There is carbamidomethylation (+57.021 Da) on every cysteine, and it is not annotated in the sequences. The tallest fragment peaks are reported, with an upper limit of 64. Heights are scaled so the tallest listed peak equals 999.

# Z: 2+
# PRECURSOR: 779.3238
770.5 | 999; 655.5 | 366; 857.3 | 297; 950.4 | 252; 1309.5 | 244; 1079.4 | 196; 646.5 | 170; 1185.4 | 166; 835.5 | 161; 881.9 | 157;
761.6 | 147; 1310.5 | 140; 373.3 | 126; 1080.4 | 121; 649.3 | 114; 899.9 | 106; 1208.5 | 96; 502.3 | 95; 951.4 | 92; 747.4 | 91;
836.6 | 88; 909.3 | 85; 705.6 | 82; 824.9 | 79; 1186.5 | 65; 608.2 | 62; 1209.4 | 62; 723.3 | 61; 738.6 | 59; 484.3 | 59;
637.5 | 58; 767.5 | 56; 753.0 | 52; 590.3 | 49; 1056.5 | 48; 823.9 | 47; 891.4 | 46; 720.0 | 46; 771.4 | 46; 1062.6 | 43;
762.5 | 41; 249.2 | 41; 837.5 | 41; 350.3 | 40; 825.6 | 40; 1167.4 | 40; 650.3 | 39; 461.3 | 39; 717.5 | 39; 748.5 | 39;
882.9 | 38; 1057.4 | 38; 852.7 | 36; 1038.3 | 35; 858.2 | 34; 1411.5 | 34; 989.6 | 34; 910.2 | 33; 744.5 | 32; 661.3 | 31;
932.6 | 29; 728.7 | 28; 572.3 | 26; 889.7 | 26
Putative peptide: TFTEEDWM(+15.99)EPEK
Confidence: 0.99
Chemical formula: C68H96N14O26S
Error: -0.7 ppm
Matched intensity: 70%
Bonds covered: 9 of 11
Measured neutral mass: 1556.633 Da
Fragment assignments:
249.2 b2+
350.3 b3+
373.3 y3+
461.3 b4-H2O+
484.3 y4-H2O+
502.3 y4+
590.3 b5-H2O+
608.2 b5+
646.5 y10-H2O++
649.3 y5+
650.3 y5+ iso1
655.5 y10++
723.3 b6+
770.5 prec-H2O++
835.5 y6+
836.6 y6+ iso1
891.4 b7-H2O+
909.3 b7+
910.2 b7+ iso1
950.4 y7+
951.4 y7+ iso1
1038.3 b8-H2O+
1056.5 b8+
1057.4 b8+ iso1
1079.4 y8+
1080.4 y8+ iso1
1167.4 b9-H2O+
1185.4 b9+
1186.5 b9+ iso1
1208.5 y9+
1209.4 y9+ iso1
1309.5 y10+
1310.5 y10+ iso1
1411.5 b11+

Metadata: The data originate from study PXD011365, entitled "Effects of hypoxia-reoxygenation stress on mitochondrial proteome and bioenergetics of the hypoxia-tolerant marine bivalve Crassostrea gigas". The sample originates from Magallana gigas. Experimental condition: material: gill mitochondria; extract: phosphoprotein-enriched mitochondrial proteins. Proteolytic enzyme: trypsin. Fragments were measured at unit resolution, so match them within 0.5 m/z.